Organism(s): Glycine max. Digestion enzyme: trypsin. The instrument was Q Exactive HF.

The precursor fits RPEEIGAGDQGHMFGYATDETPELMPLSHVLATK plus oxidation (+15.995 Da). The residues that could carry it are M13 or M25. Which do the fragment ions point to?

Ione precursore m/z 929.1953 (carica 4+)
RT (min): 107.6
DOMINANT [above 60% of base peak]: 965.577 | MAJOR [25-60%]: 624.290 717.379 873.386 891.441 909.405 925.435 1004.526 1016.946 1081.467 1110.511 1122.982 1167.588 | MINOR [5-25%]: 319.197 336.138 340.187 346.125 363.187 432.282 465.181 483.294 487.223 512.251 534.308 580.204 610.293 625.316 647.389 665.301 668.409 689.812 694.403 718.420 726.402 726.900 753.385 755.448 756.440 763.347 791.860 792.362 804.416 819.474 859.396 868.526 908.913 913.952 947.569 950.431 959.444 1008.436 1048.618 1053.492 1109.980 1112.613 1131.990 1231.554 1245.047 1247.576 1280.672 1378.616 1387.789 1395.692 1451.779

On the basis of b13++ at 689.812, b19++ at 1016.946 and b20++ at 1081.467, the site that fits is M25, not M13. It is on M25, making the peptide RPEEIGAGDQGHMFGYATDETPELM(ox)PLSHVLATK.

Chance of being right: 99%
Ions assigned: y3 = 319.197, y4 = 432.282, y6 = 668.409, y7 = 755.448, y8 = 868.526, y9 = 965.577, y9++ = 483.294, y10 = 1112.613, y13 = 1451.779, y13++ = 726.402, b4 = 512.251, b7 = 753.385, b9 = 925.435, b10 = 1053.492, b11 = 1110.511, b12 = 1247.576, b12++ = 624.290, b13 = 1378.616, b13++ = 689.812, b14++ = 763.347, b15++ = 791.860, b16++ = 873.386, b17++ = 908.913, b18++ = 959.444, b19++ = 1016.946, b20++ = 1081.467, b21++ = 1131.990, b23++ = 1245.047, y9-H2O = 947.569, y10-CH4SO = 1048.618, y13-CH4SO = 1387.789, y13-CH4SO++ = 694.403, b18-H2O++ = 950.431, b19-NH3++ = 1008.436, b21-H2O++ = 1122.982, internal MFG = 336.138, internal PEL = 340.187, internal TDE = 346.125, internal PELM(ox) = 487.223, internal PLSHV = 534.308, internal PLSHVL = 647.389, y13++ isotope = 726.900, b15++ isotope = 792.362